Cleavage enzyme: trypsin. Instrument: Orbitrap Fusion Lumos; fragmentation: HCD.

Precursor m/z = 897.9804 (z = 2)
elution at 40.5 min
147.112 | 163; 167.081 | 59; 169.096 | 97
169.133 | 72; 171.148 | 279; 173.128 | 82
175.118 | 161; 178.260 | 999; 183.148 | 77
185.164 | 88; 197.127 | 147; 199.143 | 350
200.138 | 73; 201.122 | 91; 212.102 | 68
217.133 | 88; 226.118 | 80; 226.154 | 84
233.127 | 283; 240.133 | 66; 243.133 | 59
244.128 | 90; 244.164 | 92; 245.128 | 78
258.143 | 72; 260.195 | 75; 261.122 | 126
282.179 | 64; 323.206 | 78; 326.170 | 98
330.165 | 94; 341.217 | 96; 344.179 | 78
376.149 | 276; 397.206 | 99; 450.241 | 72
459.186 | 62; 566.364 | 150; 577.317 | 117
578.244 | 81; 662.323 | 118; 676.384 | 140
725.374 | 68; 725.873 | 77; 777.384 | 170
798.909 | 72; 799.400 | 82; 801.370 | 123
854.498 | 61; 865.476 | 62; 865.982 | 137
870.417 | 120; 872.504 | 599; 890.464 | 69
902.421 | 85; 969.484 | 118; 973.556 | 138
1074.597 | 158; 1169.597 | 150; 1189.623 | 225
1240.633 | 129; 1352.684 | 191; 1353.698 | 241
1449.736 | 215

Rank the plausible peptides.
VVFPYDTTPVVTESIK
Certainty: 99%

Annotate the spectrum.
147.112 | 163 [y1]; 167.081 | 59 [?]; 169.096 | 97 [?]
169.133 | 72 [?]; 171.148 | 279 [a2]; 173.128 | 82 [?]
175.118 | 161 [?]; 178.260 | 999 [?]; 183.148 | 77 [?]
185.164 | 88 [?]; 197.127 | 147 [?]; 199.143 | 350 [b2]
200.138 | 73 [?]; 201.122 | 91 [?]; 212.102 | 68 [?]
217.133 | 88 [?]; 226.118 | 80 [?]; 226.154 | 84 [?]
233.127 | 283 [?]; 240.133 | 66 [?]; 243.133 | 59 [?]
244.128 | 90 [?]; 244.164 | 92 [?]; 245.128 | 78 [?]
258.143 | 72 [?]; 260.195 | 75 [y2]; 261.122 | 126 [?]
282.179 | 64 [?]; 323.206 | 78 [?]; 326.170 | 98 [?]
330.165 | 94 [int. VTE]; 341.217 | 96 [?]; 344.179 | 78 [?]
376.149 | 276 [int. PYD]; 397.206 | 99 [?]; 450.241 | 72 [?]
459.186 | 62 [?]; 566.364 | 150 [?]; 577.317 | 117 [y5]
578.244 | 81 [int. PYDTT]; 662.323 | 118 [?]; 676.384 | 140 [y6]
725.374 | 68 [y13^2]; 725.873 | 77 [y13^2 iso1]; 777.384 | 170 [?]
798.909 | 72 [y14^2]; 799.400 | 82 [?]; 801.370 | 123 [?]
854.498 | 61 [y8-18]; 865.476 | 62 [?]; 865.982 | 137 [?]
870.417 | 120 [?]; 872.504 | 599 [y8]; 890.464 | 69 [?]
902.421 | 85 [?]; 969.484 | 118 [?]; 973.556 | 138 [y9]
1074.597 | 158 [y10]; 1169.597 | 150 [?]; 1189.623 | 225 [y11]
1240.633 | 129 [?]; 1352.684 | 191 [y12]; 1353.698 | 241 [y12 iso1]
1449.736 | 215 [y13]

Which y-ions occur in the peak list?
y1, y2, y5, y6, y8, y9, y10, y11, y12, y13 and y14.

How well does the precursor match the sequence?
Error in ppm: +0.6 (calculated m/z 897.9798).